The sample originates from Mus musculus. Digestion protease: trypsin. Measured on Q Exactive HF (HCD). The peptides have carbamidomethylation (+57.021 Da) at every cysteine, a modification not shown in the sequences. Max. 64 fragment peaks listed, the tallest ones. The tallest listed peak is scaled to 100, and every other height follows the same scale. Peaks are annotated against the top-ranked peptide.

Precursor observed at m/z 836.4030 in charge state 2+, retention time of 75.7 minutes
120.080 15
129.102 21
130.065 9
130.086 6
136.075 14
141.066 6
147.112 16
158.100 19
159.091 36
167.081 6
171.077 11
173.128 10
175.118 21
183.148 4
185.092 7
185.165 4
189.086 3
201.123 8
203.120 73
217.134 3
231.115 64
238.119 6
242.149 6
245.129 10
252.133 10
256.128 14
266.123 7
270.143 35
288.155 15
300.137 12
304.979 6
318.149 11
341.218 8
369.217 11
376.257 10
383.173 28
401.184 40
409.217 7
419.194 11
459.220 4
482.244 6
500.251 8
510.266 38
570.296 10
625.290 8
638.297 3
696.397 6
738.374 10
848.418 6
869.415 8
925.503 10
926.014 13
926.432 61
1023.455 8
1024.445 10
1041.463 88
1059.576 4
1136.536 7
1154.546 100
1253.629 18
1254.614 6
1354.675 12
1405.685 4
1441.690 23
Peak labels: 175.118: y1 +R | 409.217: y3 +SF | 510.266: y4 +T | 625.290: y5 +D | 738.374: y6 +L | 869.415: y7 +M | 926.432: y8 +G | 1041.463: y9 +N(deam) | 1154.546: y10 +L | 1253.629: y11 +V | 1354.675: y12 +T | 1441.690: y13 +S | 231.115: b2 +MV | 318.149: b3 +S | 419.194: b4 +T | 1023.455: y9-H2O | 1024.445: y9-NH3 | 1136.536: y10-H2O | 300.137: b3-H2O | 401.184: b4-H2O | 500.251: b5-H2O | 203.120: a2 | 171.077: internal-ST-H2O | 173.128: internal-TV-CO | 189.086: internal-ST | 201.123: internal-TV | 217.134: internal-ML-CO | 245.129: internal-ML | 270.143: internal-VST-H2O | 288.155: internal-VST | 120.080: imm F
Plausible peptides:
1) MVSTVLN(deam)GMLDTSFR [near certain, 99%]
Modified residues: deamidation on N7
Monoisotopic mass: 1670.8008 Da
Share of listed intensity explained: 70%
Backbone bonds with an ion: 12 of 14
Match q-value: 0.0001
Species: Mus musculus
Observed mass: 1670.791 Da